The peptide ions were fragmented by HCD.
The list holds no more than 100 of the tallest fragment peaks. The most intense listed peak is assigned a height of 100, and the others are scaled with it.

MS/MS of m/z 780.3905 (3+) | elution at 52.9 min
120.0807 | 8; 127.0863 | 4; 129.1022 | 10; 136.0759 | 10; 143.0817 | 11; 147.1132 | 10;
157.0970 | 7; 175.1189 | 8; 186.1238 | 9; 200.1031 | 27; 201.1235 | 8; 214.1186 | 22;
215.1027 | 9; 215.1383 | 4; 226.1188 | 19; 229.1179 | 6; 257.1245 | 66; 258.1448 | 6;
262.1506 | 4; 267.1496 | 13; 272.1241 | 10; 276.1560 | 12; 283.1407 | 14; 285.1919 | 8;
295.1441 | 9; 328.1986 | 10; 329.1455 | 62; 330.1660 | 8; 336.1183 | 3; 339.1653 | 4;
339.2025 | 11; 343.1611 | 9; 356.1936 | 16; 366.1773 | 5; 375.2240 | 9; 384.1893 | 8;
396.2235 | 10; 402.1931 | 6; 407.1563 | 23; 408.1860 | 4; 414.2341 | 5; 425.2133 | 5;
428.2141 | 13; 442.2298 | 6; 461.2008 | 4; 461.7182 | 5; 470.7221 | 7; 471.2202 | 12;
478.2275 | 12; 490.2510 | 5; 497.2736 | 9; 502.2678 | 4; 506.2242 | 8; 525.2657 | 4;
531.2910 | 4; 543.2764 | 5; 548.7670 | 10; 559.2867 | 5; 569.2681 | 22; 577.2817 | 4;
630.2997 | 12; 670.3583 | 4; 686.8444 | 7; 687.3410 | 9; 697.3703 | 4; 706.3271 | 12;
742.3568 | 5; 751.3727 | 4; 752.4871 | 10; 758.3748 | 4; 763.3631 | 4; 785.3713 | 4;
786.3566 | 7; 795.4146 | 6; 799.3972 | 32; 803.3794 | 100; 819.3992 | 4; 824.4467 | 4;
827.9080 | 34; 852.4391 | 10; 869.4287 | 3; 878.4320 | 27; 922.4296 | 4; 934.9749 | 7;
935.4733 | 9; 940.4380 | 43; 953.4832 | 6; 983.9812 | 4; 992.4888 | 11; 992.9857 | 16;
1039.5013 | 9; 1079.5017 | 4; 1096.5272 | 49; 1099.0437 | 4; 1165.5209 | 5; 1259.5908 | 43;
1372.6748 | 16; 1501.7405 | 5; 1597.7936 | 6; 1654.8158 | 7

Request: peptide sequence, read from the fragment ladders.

Precursor m/z = 780.3905, charge = 3+, neutral mass = 2338.150 Da.

y ladder, starting at 19.018 for water plus a proton, read from the C-terminus:
y1 175.1189: +156.1011 = R
y2 262.1506: +87.0317 = S
y3 425.2133: +163.0627 = Y
y5 569.2681: +144.0548 = a gap that may be G + S (this step gives no order)
y6 706.3271: +137.0590 = H
y7 803.3794: +97.0523 = P
y8 940.4380: +137.0586 = H
y9 1039.5013: +99.0633 = V
y10 1096.5272: +57.0259 = G
y11 1259.5908: +163.0636 = Y
y12 1372.6748: +113.0840 = L/I
y14 1597.7936: +225.1188 = a gap that may be P + Q (this step gives no order)
y15 1654.8158: +57.0222 = G
Intact peptide (MH+) less the final y ion: 684.34 = an unresolved gap

b ions, from the N-terminus, starting at a proton (1.007):
b 143.0817: +142.0744 = perhaps A + A
b 200.1031: +57.0214 = G
b 257.1245: +57.0214 = G
b 356.1936: +99.0691 = V
b 471.2202: +115.0266 = D

From b 471.2202, y 1654.8158 and the neutral mass: 214.13 = a gap that may be L/I + T (this step gives no order)

What the steps support is [gap 142.0744]GGVD[gap 214.13]G[gap 225.1188]LYGVHPH[gap 144.0548]YSR; they leave the rest open. Leu and Ile weigh the same, so both are written L.

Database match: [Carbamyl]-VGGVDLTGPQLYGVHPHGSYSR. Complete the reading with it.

142.0744: [Carbamyl]-V, 142.074 by calculation
214.13: LT, 214.132 by calculation
225.1188: PQ, 225.111 by calculation
144.0548: GS, 144.053 by calculation
Peptide mass: 2338.145 Da (calculated).

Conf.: 99%
Annotated peaks:
| m/z | ion |
|---|---|
| 129.1022 | int GV-CO |
| 136.0759 | Imm-Y |
| 143.0817 | b1 |
| 157.0970 | int GV |
| 175.1189 | y1 |
| 200.1031 | b2 |
| 201.1235 | int DL-CO |
| 214.1186 | int GGV |
| 215.1027 | int VD |
| 215.1383 | int LT |
| 226.1188 | int PQ |
| 229.1179 | int DL |
| 257.1245 | b3 |
| 262.1506 | y2 |
| 272.1241 | int GVD |
| 283.1407 | int GPQ |
| 328.1986 | a4 |
| 329.1455 | int GGVD |
| 330.1660 | int DLT |
| 339.2025 | int PQL |
| 356.1936 | b4 |
| 384.1893 | int TGPQ |
| 396.2235 | int GPQL |
| 402.1931 | y7++ |
| 408.1860 | y3-NH3 |
| 425.2133 | y3 |
| 461.7182 | y8-H2O++ |
| 470.7221 | y8++ |
| 471.2202 | b5 |
| 502.2678 | int PQLY |
| 548.7670 | y10++ |
| 559.2867 | int PQLYG |
| 569.2681 | y5 |
| 630.2997 | y11++ |
| 686.8444 | y12++ |
| 687.3410 | y12++ isotope |
| 706.3271 | y6 |
| 742.3568 | y13-NH3++ |
| 785.3713 | y7-H2O |
| 786.3566 | y7-NH3 |
| 799.3972 | y14++ |
| 803.3794 | y7 |
| 819.3992 | y15-NH3++ |
| 827.9080 | y15++ |
| 869.4287 | y16-H2O++ |
| 878.4320 | y16++ |
| 922.4296 | y8-H2O |
| 934.9749 | y17++ |
| 935.4733 | y17++ isotope |
| 940.4380 | y8 |
| 983.9812 | y18-NH3++ |
| 992.4888 | y18++ |
| 992.9857 | y18++ isotope |
| 1039.5013 | y9 |
| 1079.5017 | y10-NH3 |
| 1096.5272 | y10 |
| 1099.0437 | y21++ |
| 1259.5908 | y11 |
| 1372.6748 | y12 |
| 1597.7936 | y14 |
| 1654.8158 | y15 |